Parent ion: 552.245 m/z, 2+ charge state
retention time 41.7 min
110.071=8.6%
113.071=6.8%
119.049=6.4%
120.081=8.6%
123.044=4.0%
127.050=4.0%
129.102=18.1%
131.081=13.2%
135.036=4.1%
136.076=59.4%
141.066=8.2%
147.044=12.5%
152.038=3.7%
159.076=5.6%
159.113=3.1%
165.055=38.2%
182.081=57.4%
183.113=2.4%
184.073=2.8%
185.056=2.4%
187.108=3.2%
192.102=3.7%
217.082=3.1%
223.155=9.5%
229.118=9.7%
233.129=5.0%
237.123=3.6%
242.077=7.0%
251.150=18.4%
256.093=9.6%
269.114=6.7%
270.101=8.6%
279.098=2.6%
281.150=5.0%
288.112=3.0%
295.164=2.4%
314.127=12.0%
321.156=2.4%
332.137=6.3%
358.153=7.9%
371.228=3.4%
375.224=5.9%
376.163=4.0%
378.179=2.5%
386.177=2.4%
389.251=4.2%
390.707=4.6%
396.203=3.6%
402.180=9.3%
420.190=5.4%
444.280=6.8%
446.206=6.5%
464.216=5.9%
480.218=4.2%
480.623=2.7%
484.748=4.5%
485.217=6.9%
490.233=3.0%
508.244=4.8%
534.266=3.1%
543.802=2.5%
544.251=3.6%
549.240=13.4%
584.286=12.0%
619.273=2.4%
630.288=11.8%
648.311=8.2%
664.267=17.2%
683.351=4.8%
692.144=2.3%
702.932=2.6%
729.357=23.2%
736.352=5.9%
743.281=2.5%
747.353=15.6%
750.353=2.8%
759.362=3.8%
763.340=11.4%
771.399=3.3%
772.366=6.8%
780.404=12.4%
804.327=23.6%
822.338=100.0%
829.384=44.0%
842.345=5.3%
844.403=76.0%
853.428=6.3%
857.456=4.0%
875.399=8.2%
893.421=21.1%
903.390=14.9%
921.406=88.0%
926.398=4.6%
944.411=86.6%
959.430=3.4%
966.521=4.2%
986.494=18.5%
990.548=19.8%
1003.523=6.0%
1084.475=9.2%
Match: GSDPYVRM[+15.9949]Y (confidence 99%)
Mods: oxidation on M8 | Formula: C48H70N12O16S | Explained intensity: 22% | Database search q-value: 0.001 | Protein: Extended synaptotagmin-2 (ESYT2, A0FGR8) | Location: 820-828 | Organism: Homo sapiens | Neutral mass: 1102.475 Da | Order not shown by the fragments: G1-S2, R7-M8
Interpreted peaks:
ion	m/z
y1	182.08
y3	485.22
y4	584.29
y5	747.35
y6	844.40
y7	959.43
y7 2+	480.22
b6	619.27
y5-CH4SO	683.35
y6-CH4SO	780.40
b2-H2O	127.05
b3-H2O	242.08
Y immonium	136.08
Apparently also in the isolation window: GTDGGRYDVY [z=2] - b2 159.08, y2 281.15, b6 544.25, y6 772.37, b8 822.34, y7 829.38, b9 921.41, y8 944.41

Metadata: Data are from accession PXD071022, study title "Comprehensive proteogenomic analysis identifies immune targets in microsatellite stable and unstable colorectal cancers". The sample was sourced from Homo sapiens. The sample: material: primary tumor tissue (colon); clinical group: colorectal adenocarcinoma; extract: HLA class I peptides (W6/32 immunoprecipitation). The peptides were analyzed without enzymatic digestion. The spectra were recorded on Orbitrap Ascend.